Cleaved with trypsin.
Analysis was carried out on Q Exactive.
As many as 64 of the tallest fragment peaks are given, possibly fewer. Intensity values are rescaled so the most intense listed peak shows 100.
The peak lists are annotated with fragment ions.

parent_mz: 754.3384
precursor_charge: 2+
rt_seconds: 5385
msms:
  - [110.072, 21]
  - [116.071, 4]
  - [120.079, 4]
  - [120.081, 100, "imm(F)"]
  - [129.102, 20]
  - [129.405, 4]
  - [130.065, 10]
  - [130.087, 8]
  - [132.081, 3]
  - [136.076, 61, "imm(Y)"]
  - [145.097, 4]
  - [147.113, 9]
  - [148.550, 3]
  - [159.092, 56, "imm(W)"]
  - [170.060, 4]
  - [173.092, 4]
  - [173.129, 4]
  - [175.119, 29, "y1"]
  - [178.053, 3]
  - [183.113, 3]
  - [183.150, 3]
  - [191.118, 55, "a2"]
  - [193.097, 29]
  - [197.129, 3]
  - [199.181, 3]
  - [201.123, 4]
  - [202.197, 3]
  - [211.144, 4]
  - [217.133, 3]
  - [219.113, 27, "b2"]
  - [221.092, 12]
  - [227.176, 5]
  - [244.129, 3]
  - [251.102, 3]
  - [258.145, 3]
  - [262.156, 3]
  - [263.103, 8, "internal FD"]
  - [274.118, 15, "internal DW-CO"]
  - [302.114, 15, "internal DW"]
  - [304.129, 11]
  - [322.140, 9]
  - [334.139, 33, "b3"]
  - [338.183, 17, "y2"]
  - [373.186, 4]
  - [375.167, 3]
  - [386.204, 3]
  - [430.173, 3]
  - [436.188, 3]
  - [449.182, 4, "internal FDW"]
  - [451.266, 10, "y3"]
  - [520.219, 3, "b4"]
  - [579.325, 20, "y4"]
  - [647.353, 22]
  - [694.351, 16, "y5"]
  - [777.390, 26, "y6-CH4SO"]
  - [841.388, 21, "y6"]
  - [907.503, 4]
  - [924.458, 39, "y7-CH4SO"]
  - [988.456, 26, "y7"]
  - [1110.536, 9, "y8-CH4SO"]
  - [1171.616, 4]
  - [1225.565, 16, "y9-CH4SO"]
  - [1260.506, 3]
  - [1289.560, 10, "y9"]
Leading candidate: AFDWFM(+15.99)DQLYR
Confidence: high
Modifications: oxidation on M6
Elemental formula: C71H94N16O19S
Calculated monoisotopic mass: 1506.6602 Da
Error: +1.4 ppm
Share of listed intensity explained: 71%
Bonds covered: 9 of 10
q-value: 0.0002
Measured neutral mass: 1506.662 Da
Order not fixed by the main ion series: A1-F2